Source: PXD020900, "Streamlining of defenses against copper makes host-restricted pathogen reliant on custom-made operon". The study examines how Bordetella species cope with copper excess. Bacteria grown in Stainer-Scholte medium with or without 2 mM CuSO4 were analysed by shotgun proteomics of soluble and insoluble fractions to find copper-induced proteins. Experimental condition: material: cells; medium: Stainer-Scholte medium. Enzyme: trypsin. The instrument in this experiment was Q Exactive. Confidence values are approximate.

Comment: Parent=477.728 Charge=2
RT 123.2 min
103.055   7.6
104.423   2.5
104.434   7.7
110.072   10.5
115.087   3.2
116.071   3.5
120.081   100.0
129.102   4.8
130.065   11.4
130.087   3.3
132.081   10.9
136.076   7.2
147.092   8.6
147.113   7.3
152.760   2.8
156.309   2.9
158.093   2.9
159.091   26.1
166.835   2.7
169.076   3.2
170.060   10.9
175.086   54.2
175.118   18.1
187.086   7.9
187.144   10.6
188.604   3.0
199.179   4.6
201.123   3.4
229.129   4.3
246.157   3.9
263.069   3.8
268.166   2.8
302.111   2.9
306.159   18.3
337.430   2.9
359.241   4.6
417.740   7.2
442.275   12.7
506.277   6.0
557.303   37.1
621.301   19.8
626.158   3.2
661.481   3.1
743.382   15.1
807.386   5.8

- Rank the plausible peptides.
  FWDM[Oxidation]IAR
Posterior probability: 99%
Other candidates: none

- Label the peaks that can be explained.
  120.081 is imm F, 557.303 is y5-CH4SO, 159.091 is imm W, 621.301 is y5, 306.159 is a2, 175.118 is y1, 743.382 is y6-CH4SO, 442.275 is y4-CH4SO, 506.277 is y4, 807.386 is y6, 359.241 is y3, 229.129 is y2-NH3, 246.157 is y2, 263.069 is internal-DM[Oxidation], 158.093 is y1-NH3

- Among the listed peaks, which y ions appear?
  y1, y2, y3, y4, y5 and y6.

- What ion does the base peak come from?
  The ion imm F gives the peak at m/z 120.081; it corresponds to the immonium ion of phenylalanine.

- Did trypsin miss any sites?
  Zero.